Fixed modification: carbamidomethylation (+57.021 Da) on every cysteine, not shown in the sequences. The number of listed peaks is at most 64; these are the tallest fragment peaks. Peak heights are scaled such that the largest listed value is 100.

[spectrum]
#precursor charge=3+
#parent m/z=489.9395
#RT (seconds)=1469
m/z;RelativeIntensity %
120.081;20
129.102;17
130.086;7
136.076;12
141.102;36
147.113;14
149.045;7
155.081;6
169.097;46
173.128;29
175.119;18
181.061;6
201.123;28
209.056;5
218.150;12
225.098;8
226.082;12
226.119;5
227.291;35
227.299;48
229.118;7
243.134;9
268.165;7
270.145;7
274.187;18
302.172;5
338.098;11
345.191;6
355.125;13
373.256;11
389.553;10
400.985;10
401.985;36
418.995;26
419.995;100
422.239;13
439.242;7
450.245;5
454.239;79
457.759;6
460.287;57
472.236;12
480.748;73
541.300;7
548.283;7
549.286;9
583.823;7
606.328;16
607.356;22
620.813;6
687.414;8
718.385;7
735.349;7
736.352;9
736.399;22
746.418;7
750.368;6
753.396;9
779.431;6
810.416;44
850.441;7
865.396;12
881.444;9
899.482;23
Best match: SLTPAVPVESKPDK
Assignment confidence: 0.45
Peaks accounted for: 129.102: y1-H2O+, 130.086: y1-NH3+, 147.113: y1+, 173.128: a2+, 201.123: b2+, 302.172: b3+, 389.553: y11+++, 450.245: y8++, 583.823: y11++, 899.482: y8+

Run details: Sampled organism(s): Homo sapiens. Cleaved with trypsin. Note that the data were acquired on Orbitrap Exploris 480 with HCD fragmentation.